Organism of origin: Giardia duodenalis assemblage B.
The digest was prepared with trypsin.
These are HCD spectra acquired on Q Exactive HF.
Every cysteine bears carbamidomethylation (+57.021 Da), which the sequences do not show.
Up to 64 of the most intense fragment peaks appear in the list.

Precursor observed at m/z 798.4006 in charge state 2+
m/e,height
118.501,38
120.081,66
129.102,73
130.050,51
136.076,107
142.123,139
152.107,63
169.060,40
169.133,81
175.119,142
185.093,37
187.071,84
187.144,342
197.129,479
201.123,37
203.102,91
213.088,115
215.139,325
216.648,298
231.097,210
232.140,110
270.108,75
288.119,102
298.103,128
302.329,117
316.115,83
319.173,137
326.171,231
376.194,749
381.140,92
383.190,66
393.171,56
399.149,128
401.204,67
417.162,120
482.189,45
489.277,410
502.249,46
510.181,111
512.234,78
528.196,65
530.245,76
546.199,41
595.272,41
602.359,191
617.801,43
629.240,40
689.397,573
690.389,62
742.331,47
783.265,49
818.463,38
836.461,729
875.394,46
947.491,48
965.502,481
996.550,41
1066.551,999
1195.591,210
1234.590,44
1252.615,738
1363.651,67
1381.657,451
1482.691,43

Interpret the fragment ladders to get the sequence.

Neutral mass 1594.787 Da (precursor m/z 798.4006, 2+).

y series from the C-terminal end, starting value H2O + H+ (19.018):
y1 175.119: +156.101 = R
y2 232.140: +57.021 = G
y3 319.173: +87.033 = S
y4 376.194: +57.021 = G
y5 489.277: +113.083 = L/I
y6 602.359: +113.082 = L/I
y7 689.397: +87.038 = S
y8 836.461: +147.064 = F
y9 965.502: +129.041 = E
y10 1066.551: +101.049 = T
y11 1195.591: +129.040 = E
y12 1252.615: +57.024 = G
y13 1381.657: +129.042 = E
Step from the last y ion to MH+: 214.14 = a gap that may be L/I + T (this step gives no order)

b series, N-terminal residue first, counted from a proton (1.007):
b2 215.139: +214.132 = a gap that may be L/I + T (this step gives no order)
b ion 401.204: +186.065 = a gap that may be W, or A + D, or E + G (this step gives no order)
b ion 530.245: +129.041 = E

These steps get as far as <gap 214.132>EGETEFSLLGSGR, leaving the gaps open. Any L could be I.

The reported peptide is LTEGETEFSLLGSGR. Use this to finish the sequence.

LT accounts for the 214.132 gap (calc. 214.132).
The whole peptide comes to 1594.784 Da, against 1594.787 measured.

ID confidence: confident
Ions assigned: F immonium 120.08; int. EG-H2O 169.06; y1+ 175.12; int. EG 187.07; a2+ 187.14; b2-H2O+ 197.13; int. SL 201.12; int. TE-CO 203.10; int. TE-H2O 213.09; b2+ 215.14; int. TE 231.10; y2+ 232.14; int. TEG-H2O 270.11; int. TEG 288.12; int. EGE-H2O 298.10; int. EGE 316.12; y3+ 319.17; b3-H2O+ 326.17; y4+ 376.19; b4-H2O+ 383.19; b4+ 401.20; int. TEGE 417.16; y5+ 489.28; a5+ 502.25; b5-H2O+ 512.23; b5+ 530.25; y6+ 602.36; y12-H2O++ 617.80; y7+ 689.40; b7-H2O+ 742.33; y8+ 836.46; y9-H2O+ 947.49; y9+ 965.50; y10+ 1066.55; y11+ 1195.59; y12+ 1252.62; y13-H2O+ 1363.65; y13+ 1381.66